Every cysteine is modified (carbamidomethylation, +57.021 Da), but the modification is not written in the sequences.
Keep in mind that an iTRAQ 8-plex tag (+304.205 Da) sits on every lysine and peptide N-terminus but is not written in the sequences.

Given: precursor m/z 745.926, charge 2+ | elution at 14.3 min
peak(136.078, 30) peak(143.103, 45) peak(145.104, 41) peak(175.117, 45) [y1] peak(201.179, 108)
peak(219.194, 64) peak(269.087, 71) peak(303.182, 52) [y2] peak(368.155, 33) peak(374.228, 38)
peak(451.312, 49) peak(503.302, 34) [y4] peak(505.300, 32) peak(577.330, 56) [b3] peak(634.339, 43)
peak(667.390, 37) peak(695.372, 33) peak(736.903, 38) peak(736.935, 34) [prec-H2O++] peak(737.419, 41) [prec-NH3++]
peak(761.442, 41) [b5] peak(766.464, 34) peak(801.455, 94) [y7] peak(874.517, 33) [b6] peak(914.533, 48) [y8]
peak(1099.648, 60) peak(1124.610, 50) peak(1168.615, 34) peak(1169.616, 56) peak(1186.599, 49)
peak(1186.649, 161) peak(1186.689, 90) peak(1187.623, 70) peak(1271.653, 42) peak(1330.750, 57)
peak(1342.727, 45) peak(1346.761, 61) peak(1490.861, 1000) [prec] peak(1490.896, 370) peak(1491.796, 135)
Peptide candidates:
1. SGQIALNSIQR, probability 90%
Molecular formula: C56[13C]7H111N20[15N]O20
Calculated monoisotopic mass: 1489.8519 Da
Intensity explained: 43%
Cleavages seen: 7 of 10
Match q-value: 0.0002
Neutral mass: 1489.837 Da
Residues whose order the peaks leave open: S1-Q3, S8-I9

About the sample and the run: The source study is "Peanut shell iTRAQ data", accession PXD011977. The material is from Arachis hypogaea. Sample details: run type: fraction series; material: shell; extract: high-pH reversed-phase peptide fraction; itraq channels: mixed treatment conditions. Digest: trypsin. Spectrometer: TripleTOF 5600.